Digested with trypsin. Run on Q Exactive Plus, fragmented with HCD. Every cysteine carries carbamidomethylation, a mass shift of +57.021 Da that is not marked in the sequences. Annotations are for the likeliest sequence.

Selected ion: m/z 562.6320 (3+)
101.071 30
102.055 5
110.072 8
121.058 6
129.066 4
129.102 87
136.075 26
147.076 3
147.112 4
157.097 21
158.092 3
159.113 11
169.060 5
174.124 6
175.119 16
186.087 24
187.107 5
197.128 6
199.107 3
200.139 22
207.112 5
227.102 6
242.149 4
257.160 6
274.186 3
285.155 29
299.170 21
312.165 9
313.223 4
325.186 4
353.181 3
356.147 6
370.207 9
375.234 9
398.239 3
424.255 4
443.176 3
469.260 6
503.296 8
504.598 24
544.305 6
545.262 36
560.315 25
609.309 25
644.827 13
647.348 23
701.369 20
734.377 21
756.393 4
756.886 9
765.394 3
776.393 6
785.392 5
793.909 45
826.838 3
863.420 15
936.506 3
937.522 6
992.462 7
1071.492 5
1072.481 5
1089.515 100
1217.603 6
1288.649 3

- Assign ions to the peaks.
  175.119: y1; 274.186: y2; 375.234: y3; 503.296: y4; 560.315: y5; 647.348: y6; 734.377: y7; 863.420: y8; 992.462: y9; 1089.515: y10; 545.262: y10(2+); 1217.603: y11; 609.309: y11(2+); 1288.649: y12; 644.827: y12(2+); 701.369: y13(2+); 765.394: y14(2+); 793.909: y15(2+); 157.097: b2; 285.155: b3; 398.239: b4; 756.393: b15(2+); 158.092: y1-NH3; 1072.481: y10-NH3; 756.886: y14-NH3(2+); 785.392: y15-NH3(2+); 129.102: a2; 257.160: a3; 186.087: internal GQ; 199.107: internal PE-CO; 200.139: internal AK; 227.102: internal PE; 242.149: internal QL; 299.170: internal GQL; 313.223: internal LAK; 356.147: internal PEE; 370.207: internal GQLA; 443.176: internal PEES; 101.071: immonium Q; 102.055: immonium E

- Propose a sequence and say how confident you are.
  VGQLAKPEESSGQTVR, 99%